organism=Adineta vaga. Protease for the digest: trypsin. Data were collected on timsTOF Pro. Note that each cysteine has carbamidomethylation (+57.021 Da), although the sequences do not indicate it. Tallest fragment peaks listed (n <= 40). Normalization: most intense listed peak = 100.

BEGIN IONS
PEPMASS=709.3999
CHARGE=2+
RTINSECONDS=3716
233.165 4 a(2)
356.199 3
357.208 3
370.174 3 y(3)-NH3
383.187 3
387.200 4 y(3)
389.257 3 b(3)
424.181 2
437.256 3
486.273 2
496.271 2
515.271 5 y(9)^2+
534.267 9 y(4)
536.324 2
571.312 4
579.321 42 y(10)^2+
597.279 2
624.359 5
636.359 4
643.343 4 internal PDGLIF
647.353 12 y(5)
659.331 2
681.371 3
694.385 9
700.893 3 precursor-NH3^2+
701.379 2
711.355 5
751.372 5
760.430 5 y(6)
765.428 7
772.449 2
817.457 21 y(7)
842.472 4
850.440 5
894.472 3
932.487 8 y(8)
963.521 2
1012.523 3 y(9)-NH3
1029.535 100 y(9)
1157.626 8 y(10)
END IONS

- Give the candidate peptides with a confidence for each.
  FLKPDGLIFPDR (99%)

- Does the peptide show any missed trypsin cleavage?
  None were missed.

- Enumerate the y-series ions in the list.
  y3, y4, y5, y6, y7, y8, y9 and y10.

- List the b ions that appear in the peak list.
  b3.

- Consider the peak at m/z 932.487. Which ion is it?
  The peak at m/z 932.487 comes from y(8), that is, the last 8 residues (DGLIFPDR), charge 1+.